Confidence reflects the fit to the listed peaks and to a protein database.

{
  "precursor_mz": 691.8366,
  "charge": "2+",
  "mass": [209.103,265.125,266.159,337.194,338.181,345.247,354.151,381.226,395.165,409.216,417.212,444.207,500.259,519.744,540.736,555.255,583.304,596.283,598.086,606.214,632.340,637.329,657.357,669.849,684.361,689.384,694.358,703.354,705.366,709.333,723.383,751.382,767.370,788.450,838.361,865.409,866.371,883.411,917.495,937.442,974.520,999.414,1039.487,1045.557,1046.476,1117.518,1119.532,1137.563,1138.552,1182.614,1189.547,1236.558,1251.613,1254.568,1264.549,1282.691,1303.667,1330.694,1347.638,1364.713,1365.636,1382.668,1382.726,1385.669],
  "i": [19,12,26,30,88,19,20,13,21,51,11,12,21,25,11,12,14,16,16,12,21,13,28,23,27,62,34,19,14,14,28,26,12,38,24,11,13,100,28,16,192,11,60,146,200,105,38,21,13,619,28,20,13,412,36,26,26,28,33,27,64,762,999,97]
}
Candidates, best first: {"KHAYC(cam)SNLSFR": 0.99}
Modified residues: carbamidomethylation on C5 | Elemental formula: C60H91N19O17S | Error: +1.8 ppm | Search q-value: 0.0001 | Source protein: Cytokine receptor-like factor 1 (CRLF1, O75462)
Explained peaks:
b2	266.159
b3	337.194
y3	409.216
b4	500.259
y6-H2O	705.366
y6	723.383
y7-H2O	865.409
y7-NH3	866.371
y7	883.411
y8	1046.476
y9	1117.518
y10-H2O	1236.558
y10	1254.568
precursor	1382.668

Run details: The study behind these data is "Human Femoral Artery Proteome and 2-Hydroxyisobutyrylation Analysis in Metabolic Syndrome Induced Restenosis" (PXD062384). The biological material was derived from Homo sapiens. The digesting enzyme was trypsin. For these measurements the instrument was timsTOF Pro. The software merged each recognised isotope cluster into one peak at charge 1.